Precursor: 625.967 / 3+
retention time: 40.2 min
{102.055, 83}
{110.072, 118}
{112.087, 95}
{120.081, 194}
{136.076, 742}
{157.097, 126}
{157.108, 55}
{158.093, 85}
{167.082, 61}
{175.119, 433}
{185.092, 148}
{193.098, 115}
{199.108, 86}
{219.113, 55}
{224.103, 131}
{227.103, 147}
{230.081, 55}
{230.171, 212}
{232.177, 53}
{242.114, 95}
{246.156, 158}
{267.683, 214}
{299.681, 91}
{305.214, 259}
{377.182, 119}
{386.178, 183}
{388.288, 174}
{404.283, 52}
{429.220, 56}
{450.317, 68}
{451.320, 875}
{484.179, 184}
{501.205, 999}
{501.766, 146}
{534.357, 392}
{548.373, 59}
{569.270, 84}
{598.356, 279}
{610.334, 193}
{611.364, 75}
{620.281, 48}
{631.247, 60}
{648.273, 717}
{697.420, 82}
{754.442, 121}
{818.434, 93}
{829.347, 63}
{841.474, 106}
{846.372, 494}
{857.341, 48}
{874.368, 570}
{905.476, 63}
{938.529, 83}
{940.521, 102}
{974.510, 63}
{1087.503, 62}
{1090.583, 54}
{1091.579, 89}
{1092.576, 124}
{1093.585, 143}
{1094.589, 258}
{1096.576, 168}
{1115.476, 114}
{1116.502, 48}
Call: RNDDFPEPSGYM[Oxidation]K[TMTpro] - 0.99
Share of listed intensity explained: 71%
Bonds covered: 9 of 12
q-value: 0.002
Residues whose order the peaks leave open: R1-D3, P6-E7
Matched peaks: 501.205 = b4, 451.320 = y1, 136.076 = immonium Y, 648.273 = b5, 874.368 = b7, 846.372 = a7, 534.357 = y2-CH4SO, 598.356 = y2, 305.214 = intact tag, 267.683 = y2-CH4SO^2, 120.081 = immonium F, 484.179 = b4-NH3, 386.178 = b3, 185.092 = int PS, 227.103 = int PE, 501.766 = y6^2, 224.103 = int PSG-H2O, 157.097 = int PS-CO, 754.442 = y4-CH4SO, 1115.476 = b10, 841.474 = y5-CH4SO, 112.087 = immonium R-NH3, 242.114 = int PSG, 818.434 = y4, 299.681 = y2^2, 199.108 = int PE-CO, 938.529 = y6-CH4SO, 102.055 = immonium E, 697.420 = y3-CH4SO, 905.476 = y5, 167.082 = int PS-H2O, 631.247 = b5-NH3, 857.341 = b7-NH3, 620.281 = a5

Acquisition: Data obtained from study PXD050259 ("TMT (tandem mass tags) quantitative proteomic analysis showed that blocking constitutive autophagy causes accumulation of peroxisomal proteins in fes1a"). Sample origin: Arabidopsis thaliana. The sample: material: seedlings; medium: MS solid medium. The proteins had been digested by trypsin. Mass spectrometer Q Exactive HF, fragmentation HCD.